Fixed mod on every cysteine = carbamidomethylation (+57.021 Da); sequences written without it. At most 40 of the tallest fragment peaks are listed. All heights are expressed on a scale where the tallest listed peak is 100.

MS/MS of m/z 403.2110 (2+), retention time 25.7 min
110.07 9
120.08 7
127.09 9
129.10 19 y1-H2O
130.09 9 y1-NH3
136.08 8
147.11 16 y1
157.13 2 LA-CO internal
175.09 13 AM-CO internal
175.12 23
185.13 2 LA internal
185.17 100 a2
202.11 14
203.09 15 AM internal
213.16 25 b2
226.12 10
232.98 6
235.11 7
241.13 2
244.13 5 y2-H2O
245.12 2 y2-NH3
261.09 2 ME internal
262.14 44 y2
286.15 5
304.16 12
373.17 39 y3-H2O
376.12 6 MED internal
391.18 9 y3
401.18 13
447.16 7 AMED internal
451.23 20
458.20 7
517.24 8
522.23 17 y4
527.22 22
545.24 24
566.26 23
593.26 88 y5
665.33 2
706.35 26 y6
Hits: {"VLAMEDK": "high"}
Modified residues: none
Precursor mass error: +2.9 ppm
Explained intensity: 66%
Bond coverage: 6 of 6
Neutral mass: 804.407 Da

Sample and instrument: The sample was sourced from Homo sapiens. Digestion enzyme: trypsin. Fragmented by HCD.